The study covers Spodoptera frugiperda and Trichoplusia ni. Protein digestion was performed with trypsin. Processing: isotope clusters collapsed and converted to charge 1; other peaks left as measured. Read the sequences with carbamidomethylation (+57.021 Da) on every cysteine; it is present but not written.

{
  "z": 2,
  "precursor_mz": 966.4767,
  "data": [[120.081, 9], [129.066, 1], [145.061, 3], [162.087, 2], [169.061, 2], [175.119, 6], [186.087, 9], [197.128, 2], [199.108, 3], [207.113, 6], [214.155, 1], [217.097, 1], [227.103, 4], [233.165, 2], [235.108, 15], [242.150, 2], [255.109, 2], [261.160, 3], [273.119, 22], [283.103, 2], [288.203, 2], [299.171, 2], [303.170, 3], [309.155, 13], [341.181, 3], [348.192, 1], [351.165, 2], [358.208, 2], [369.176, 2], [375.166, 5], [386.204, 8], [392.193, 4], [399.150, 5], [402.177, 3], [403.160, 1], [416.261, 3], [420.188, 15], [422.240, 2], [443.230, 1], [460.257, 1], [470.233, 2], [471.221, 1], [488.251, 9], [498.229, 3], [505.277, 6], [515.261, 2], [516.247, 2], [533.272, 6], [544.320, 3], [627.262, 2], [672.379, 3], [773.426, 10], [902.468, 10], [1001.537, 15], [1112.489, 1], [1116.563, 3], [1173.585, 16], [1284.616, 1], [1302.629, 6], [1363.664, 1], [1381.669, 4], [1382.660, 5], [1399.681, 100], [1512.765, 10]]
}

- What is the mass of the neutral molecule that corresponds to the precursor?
  1930.939 Da, calculated as (m/z − 1.00728) × 2.

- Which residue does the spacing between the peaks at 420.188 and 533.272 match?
  The gap is 113.084, which matches leucine or isoleucine (L/I), residue mass 113.084.

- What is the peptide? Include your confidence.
  FSGQLPEGDVETQQQIR (0.99)

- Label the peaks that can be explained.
  m/z 120.081: imm(F)
m/z 145.061: int. SG
m/z 175.119: y1
m/z 186.087: int. GQ
m/z 199.108: int. PE-CO
m/z 207.113: a2
m/z 214.155: int. QL-CO
m/z 217.097: b2-H2O
m/z 227.103: int. PE
m/z 235.108: b2
m/z 242.150: int. QL
m/z 255.109: int. SGQ-H2O
m/z 273.119: int. SGQ
m/z 288.203: y2
m/z 299.171: int. GQL
m/z 386.204: int. SGQL
m/z 392.193: a4
m/z 399.150: int. PEGD
m/z 402.177: b4-H2O
m/z 403.160: b4-NH3
m/z 416.261: y3
m/z 420.188: b4
m/z 505.277: a5
m/z 515.261: b5-H2O
m/z 516.247: b5-NH3
m/z 533.272: b5
m/z 544.320: y4
m/z 627.262: int. PEGDVE
m/z 672.379: y5
m/z 773.426: y6
m/z 902.468: y7
m/z 1001.537: y8
m/z 1116.563: y9
m/z 1173.585: y10
m/z 1284.616: y11-H2O
m/z 1302.629: y11
m/z 1381.669: y12-H2O
m/z 1382.660: y12-NH3
m/z 1399.681: y12
m/z 1512.765: y13

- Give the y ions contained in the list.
  y1, y2, y3, y4, y5, y6, y7, y8, y9, y10, y11, y12 and y13.